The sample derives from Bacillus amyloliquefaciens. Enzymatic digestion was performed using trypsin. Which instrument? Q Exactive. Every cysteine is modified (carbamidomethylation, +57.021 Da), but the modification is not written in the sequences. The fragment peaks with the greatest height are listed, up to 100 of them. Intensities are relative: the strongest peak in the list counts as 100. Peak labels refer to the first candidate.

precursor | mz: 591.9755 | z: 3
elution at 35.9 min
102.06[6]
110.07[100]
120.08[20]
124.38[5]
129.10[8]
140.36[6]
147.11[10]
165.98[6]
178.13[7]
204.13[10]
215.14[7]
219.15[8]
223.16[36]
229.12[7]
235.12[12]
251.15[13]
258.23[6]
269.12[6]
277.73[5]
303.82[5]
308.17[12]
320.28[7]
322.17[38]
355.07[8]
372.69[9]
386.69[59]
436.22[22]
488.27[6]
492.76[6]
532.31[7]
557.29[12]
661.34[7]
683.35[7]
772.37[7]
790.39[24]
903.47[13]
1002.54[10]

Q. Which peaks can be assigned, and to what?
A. y1 +K = 147.11, y5 = 532.31, y6 +E = 661.34, y7 +E = 790.39, y8 +L = 903.47, y9 +V = 1002.54, y12 2+ +PHE = 683.35, b2 +HI = 251.15, b3 +G = 308.17, b6 2+ +TPH = 322.17, b7 +E = 772.37, b7 2+ = 386.69, b8 2+ +V = 436.22, b9 2+ +L = 492.76, b10 2+ +E = 557.29, y1-H2O = 129.10, b5-H2O = 488.27, a2 = 223.16, internal EV = 229.12, internal PH = 235.12, immonium E = 102.06, immonium H = 110.07

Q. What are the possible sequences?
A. HIGTPHEVLEEGQTVK (prob. 99%)

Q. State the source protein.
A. Small ribosomal subunit protein bS1 homolog (rpsA, A0A9Q3QHT5), residues 309 to 324 (other genes whose proteins hold it: 1).